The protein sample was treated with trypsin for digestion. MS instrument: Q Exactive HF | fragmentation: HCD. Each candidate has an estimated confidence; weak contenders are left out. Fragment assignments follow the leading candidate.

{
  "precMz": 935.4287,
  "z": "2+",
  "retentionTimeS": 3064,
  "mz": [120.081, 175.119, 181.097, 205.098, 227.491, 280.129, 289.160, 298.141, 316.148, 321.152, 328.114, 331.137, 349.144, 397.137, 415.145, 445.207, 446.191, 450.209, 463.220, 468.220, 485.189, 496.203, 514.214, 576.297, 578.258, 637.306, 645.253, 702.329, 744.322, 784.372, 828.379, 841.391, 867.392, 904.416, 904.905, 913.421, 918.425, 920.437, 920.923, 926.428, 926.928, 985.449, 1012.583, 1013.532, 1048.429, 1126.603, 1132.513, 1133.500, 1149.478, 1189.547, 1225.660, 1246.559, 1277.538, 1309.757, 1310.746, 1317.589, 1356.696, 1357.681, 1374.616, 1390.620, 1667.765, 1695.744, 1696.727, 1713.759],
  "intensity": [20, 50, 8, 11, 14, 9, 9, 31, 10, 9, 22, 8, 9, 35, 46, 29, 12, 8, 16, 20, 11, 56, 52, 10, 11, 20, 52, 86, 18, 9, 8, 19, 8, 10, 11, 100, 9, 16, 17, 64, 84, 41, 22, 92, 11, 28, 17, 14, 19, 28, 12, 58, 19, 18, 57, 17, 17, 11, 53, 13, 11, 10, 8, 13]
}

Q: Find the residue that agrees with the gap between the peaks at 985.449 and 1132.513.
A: Gap: 147.064 | Match: phenylalanine (F) | Residue mass: 147.068

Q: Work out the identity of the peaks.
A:
ion	m/z
precursor-H2O²⁺+i	926.928
precursor-H2O²⁺	926.428
y14	1246.559
y16	1374.616
y1	175.119
y11	985.449
y13	1189.547
immonium F	120.081
y7	637.306
y9	841.391
y15	1317.589
y12	1132.513
b2	205.098
b20	1695.744
b4	349.144
y8	784.372
y3	289.160
b4-H2O	331.137
b10-H2O	867.392

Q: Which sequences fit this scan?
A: {"FGSGFGAGGFGSGFGGSFGGR": 0.90}

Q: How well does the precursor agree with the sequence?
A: Calculated m/z 935.4188 implies an error of +10.6 ppm.

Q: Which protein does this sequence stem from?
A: KRT4 protein (KRT4, A4IFP2), residues 86 to 106.

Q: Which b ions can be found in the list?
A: b2, b4 and b20.

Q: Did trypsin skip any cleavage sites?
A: Count: 0.